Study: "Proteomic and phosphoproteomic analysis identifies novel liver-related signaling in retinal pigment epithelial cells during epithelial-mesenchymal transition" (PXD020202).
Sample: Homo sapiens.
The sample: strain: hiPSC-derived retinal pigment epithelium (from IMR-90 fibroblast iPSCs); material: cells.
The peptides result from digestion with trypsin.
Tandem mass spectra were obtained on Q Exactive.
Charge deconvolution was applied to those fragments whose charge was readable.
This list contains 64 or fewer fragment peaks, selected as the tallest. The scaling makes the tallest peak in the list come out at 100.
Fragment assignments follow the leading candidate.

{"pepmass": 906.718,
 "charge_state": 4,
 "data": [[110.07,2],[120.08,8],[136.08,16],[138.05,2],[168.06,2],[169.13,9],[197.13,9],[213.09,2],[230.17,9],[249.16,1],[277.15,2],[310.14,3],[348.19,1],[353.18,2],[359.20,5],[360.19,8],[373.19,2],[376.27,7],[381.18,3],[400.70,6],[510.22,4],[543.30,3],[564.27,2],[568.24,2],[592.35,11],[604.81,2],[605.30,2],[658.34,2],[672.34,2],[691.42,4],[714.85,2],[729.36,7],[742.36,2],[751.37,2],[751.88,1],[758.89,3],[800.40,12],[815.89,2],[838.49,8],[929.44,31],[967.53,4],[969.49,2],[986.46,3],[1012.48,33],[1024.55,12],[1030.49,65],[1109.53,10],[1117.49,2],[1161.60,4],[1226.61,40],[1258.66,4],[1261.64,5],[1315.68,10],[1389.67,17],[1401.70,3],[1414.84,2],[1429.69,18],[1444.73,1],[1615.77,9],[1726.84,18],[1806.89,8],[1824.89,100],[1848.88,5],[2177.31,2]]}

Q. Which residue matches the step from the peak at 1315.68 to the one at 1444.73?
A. Gap: 129.05 | Match: glutamate (E) | Residue mass: 129.04

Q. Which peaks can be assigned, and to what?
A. {"376.27": "y1", "592.35": "y3", "691.42": "y4", "838.49": "y5", "967.53": "y6", "1024.55": "y7", "1161.60": "y8", "1258.66": "y9", "1315.68": "y10", "658.34": "y10²⁺", "1444.73": "y11", "815.89": "y13²⁺", "1824.89": "y15", "969.49": "y16²⁺", "543.30": "b3", "672.34": "b4", "729.36": "b5", "800.40": "b6", "929.44": "b7", "1030.49": "b8", "1226.61": "b10", "1389.67": "b11", "1806.89": "y15-H2O", "1012.48": "b8-H2O", "1109.53": "b9-H2O", "1615.77": "b29-H2O²⁺", "169.13": "PV-CO internal", "197.13": "PV internal", "213.09": "PD internal", "249.16": "YL-CO internal", "277.15": "YL internal", "310.14": "PPD internal", "348.19": "YLA internal", "360.19": "PVY internal", "381.18": "PPDA internal", "510.22": "PPDAE internal", "110.07": "Imm-H", "120.08": "Imm-F", "136.08": "Imm-Y", "230.17": "tag ion"}

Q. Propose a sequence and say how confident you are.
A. (+229.16)-SPEEGAETPVYLALLPPDAEGPHGQ(+0.98)FVSEK(+229.16)
Match probability: 99%
Also possible: n/a

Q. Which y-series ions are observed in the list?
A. y1, y3, y4, y5, y6, y7, y8, y9, y10, y11, y13, y15 and y16.

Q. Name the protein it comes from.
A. Carbonyl reductase [NADPH] 1 (CBR1, P16152), residues 243 to 272.